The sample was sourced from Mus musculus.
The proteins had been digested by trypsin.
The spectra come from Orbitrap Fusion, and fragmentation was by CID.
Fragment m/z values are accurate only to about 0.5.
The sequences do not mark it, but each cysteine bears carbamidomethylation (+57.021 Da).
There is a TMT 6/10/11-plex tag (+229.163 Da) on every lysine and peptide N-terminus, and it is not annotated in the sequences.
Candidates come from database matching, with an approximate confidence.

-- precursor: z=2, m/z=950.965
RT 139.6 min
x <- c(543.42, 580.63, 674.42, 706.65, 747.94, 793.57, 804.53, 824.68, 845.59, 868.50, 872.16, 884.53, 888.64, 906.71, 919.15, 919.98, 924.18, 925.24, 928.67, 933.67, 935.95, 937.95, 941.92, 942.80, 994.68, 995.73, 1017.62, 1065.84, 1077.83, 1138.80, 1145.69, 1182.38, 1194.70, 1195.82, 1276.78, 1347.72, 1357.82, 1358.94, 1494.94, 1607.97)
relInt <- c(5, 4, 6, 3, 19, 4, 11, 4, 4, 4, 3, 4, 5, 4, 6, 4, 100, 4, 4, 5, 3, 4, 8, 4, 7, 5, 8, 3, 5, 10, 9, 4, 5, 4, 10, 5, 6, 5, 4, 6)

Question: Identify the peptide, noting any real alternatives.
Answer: VAMQDATAQMAM[+15.9949]LQF
Posterior probability: 98%

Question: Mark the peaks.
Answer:
b6 845.59
y7 884.53
b7-H2O 928.67
precursor-H2O++ 941.92
b8 1017.62
b9 1145.69
b10 1276.78
b11 1347.72
b12 1494.94
b13 1607.97

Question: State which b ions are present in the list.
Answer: b6, b8, b9, b10, b11, b12 and b13.